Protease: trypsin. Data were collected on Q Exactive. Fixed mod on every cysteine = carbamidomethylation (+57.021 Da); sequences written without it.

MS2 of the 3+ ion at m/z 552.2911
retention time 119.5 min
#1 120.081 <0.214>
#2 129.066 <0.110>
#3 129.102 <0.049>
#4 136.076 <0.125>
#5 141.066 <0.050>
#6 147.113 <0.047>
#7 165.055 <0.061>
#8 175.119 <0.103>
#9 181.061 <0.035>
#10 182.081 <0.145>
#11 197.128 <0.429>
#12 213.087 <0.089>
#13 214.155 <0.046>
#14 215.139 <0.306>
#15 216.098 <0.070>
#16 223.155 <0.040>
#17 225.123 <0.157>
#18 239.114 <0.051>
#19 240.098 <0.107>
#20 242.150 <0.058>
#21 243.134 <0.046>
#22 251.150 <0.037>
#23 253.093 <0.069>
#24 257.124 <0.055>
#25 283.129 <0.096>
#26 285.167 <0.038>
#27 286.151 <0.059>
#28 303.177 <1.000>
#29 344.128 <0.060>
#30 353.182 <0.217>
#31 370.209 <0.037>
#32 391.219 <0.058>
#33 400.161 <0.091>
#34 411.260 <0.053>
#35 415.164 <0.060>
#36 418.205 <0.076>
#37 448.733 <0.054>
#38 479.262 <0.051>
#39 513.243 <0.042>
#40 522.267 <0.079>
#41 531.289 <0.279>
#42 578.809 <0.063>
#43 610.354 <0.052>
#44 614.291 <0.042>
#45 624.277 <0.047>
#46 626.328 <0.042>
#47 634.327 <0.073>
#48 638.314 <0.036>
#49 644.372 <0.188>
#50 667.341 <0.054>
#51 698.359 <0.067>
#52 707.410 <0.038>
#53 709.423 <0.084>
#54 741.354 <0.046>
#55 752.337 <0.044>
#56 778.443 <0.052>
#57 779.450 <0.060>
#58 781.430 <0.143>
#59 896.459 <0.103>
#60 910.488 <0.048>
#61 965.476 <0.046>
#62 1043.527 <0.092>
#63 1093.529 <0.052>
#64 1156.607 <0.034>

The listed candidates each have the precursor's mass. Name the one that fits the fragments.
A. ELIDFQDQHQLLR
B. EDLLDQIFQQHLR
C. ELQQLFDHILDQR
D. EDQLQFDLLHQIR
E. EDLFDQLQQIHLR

C, ELQQLFDHILDQR. Matched fragment ions of the b and y series: 2 for A, 1 for B, 14 for C, 1 for D and 1 for E.

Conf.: 99%
Assigned peaks: {"303.177": "y2+", "215.139": "a2+", "531.289": "y4+", "353.182": "b3-H2O+", "120.081": "imm. F", "644.372": "y5+", "225.123": "b2-H2O+", "781.430": "y6+", "896.459": "y7+", "175.119": "y1+", "1043.527": "y8+", "400.161": "int(FDH)", "522.267": "y8++", "418.205": "y3+", "634.327": "y10-NH3++", "253.093": "int(DH)", "698.359": "y11-NH3++", "578.809": "y9++", "286.151": "y2-NH3+", "242.150": "int(LQ)", "391.219": "y6++", "257.124": "int(QQ)", "448.733": "y7++", "479.262": "int(DHIL)", "243.134": "b2+", "214.155": "int(LQ-CO)", "513.243": "int(LFDH)", "223.155": "int(HI-CO)", "285.167": "y2-H2O+", "370.209": "int(LQQ)", "251.150": "int(HI)", "1156.607": "y9+"}